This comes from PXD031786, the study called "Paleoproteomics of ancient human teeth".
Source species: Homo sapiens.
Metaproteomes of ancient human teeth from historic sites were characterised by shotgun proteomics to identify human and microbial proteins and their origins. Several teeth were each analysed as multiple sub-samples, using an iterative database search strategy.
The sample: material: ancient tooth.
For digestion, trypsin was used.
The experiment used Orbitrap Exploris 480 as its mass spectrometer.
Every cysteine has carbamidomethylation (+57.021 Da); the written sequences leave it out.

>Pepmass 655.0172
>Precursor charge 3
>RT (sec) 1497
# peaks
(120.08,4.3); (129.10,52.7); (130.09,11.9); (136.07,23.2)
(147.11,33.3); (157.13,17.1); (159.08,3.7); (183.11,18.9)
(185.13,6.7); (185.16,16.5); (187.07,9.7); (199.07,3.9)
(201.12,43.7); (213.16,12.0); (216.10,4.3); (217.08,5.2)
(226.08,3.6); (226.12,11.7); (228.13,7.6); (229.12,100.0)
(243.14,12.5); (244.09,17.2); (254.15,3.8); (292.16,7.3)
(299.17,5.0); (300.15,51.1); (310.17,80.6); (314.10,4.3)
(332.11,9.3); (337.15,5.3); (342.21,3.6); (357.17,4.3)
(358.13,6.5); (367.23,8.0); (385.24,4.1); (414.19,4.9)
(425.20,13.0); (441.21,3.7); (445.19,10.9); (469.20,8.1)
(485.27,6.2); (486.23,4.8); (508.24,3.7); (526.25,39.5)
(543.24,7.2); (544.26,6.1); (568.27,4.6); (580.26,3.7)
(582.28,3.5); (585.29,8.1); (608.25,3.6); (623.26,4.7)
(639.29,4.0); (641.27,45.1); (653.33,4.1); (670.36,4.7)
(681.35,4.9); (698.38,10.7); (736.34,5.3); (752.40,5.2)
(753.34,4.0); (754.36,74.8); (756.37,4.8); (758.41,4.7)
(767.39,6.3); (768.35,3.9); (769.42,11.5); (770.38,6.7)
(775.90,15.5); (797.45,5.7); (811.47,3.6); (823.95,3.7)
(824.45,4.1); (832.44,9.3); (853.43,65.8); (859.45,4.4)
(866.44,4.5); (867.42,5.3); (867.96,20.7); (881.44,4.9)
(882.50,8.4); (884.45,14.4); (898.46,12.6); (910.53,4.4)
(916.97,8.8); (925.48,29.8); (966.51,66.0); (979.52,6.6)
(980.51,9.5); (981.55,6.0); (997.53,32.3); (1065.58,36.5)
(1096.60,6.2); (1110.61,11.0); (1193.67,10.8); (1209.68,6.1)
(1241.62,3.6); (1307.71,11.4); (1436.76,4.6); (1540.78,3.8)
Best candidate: IDALNENKVLVLDTDYK
Assignment confidence: 99%
Calculated mass: 1962.0310 Da
Precursor mass error: -0.6 ppm
Bonds covered: 16 of 16
Order not shown by the fragments: none
Ions assigned:
- 147.11: y1+
- 310.17: y2+
- 425.20: y3+
- 526.25: y4+
- 641.27: y5+
- 754.36: y6+
- 853.43: y7+
- 966.51: y8+
- 1065.58: y9+
- 1193.67: y10+
- 1307.71: y11+
- 1436.76: y12+
- 775.90: y13++
- 832.44: y14++
- 867.96: y15++
- 925.48: y16++
- 229.12: b2+
- 300.15: b3+
- 898.46: b8+
- 997.53: b9+
- 1110.61: b10+
- 1209.68: b11+
- 129.10: y1-H2O+
- 130.09: y1-NH3+
- 292.16: y2-H2O+
- 508.24: y4-H2O+
- 623.26: y5-H2O+
- 767.39: y13-NH3++
- 859.45: y15-NH3++
- 916.97: y16-NH3++
- 639.29: b6-NH3+
- 753.34: b7-NH3+
- 881.44: b8-NH3+
- 979.52: b9-H2O+
- 980.51: b9-NH3+
- 201.12: a2+
- 157.13: internal-AL-CO
- 159.08: internal-DA-CO
- 185.13: internal-AL
- 185.16: internal-VL-CO
- 187.07: internal-DA
- 199.07: internal-DT-H2O
- 213.16: internal-VL
- 216.10: internal-NE-CO
- 217.08: internal-DT
- 226.08: internal-NE-H2O
- 228.13: internal-LN
- 243.14: internal-NK
- 244.09: internal-NE
- 299.17: internal-ALN
- 314.10: internal-DTD-H2O
- 332.11: internal-DTD
- 342.21: internal-NKV
- 357.17: internal-LNE
- 358.13: internal-NEN
- 414.19: internal-DALN
- 445.19: internal-LDTD
- 486.23: internal-NENK
- 136.07: immonium Y